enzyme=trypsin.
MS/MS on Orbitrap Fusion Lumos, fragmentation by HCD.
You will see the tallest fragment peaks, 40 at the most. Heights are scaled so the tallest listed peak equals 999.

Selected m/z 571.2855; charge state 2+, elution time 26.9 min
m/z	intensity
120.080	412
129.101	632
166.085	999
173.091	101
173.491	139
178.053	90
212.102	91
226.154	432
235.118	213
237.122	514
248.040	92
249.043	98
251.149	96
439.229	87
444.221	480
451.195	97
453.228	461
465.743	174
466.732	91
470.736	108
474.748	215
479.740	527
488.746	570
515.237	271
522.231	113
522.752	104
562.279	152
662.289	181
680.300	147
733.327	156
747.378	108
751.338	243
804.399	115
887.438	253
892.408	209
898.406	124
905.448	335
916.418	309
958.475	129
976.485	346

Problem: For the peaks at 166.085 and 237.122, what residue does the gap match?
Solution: A difference of 71.037 is observed; it matches alanine (A), residue mass 71.037.

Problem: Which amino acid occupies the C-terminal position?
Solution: It is phenylalanine (F).

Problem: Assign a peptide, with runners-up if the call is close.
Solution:
* PKPHSEAGTAF (99%)

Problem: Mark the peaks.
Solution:
* 120.08 = immonium F
* 166.09 = y_1
* 173.09 = int. TA
* 226.15 = b_2
* 235.12 = int. PH
* 237.12 = y_2
* 444.22 = b_9-H2O^2
* 451.20 = int. PHSE
* 453.23 = b_9^2
* 479.74 = b_10-H2O^2
* 488.75 = b_10^2
* 522.23 = int. PHSEA
* 562.28 = p-H2O^2
* 747.38 = b_7
* 804.40 = b_8
* 887.44 = b_9-H2O
* 898.41 = y_9-H2O
* 905.45 = b_9
* 916.42 = y_9
* 958.48 = b_10-H2O
* 976.49 = b_10

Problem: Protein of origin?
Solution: Pyruvate kinase PKM (Pkm, P52480), residues 2 to 12.

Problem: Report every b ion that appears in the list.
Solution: b2, b7, b8, b9 and b10.

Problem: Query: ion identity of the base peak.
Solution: The peak at m/z 166.085 is the ion y_1, which here means the last residue (F), charge 1+.

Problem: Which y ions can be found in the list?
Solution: y1, y2 and y9.